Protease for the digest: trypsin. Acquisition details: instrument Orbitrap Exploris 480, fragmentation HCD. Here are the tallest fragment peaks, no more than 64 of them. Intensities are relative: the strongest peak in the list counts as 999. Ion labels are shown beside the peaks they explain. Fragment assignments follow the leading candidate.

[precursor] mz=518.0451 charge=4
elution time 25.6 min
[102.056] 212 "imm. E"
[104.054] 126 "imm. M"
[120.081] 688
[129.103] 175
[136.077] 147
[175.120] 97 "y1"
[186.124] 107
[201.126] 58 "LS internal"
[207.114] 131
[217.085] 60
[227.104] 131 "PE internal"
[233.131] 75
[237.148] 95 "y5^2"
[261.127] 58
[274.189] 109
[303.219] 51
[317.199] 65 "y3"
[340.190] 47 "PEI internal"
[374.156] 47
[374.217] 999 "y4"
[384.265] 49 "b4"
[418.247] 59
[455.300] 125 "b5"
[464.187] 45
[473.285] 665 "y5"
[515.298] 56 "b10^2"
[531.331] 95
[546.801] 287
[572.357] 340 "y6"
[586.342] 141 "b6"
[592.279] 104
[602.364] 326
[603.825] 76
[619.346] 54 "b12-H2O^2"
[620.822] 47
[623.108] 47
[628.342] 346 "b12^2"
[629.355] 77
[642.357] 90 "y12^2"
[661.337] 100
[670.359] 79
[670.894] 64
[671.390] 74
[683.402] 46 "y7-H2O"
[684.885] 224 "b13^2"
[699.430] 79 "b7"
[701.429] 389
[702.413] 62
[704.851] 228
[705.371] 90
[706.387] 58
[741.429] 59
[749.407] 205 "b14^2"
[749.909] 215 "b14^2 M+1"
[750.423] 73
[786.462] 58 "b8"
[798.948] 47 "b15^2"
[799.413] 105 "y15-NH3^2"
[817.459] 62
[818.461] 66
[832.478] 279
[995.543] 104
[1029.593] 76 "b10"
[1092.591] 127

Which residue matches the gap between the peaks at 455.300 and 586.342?
The residue mass of methionine (M) is 131.040, which matches the gap of 131.042.

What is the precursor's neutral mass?
Multiplying (m/z − 1.00728) by 4 gives a neutral mass of 2068.151 Da.

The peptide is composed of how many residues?
Peptide length = 20 residues.

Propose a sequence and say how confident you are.
KALAAMLSKDPEIEVVGAAR
Estimated confidence: 0.99

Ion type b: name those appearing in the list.
b4, b5, b6, b7, b8, b10, b12, b13, b14 and b15.

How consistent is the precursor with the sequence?
We calculate m/z 518.0410, so the error is +7.8 ppm.

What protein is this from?
Protein-glutamate methylesterase/protein-glutamine glutaminase (cheB, A0A4P6HJA2, Solidesulfovibrio carbinolicus), residues 15 to 34.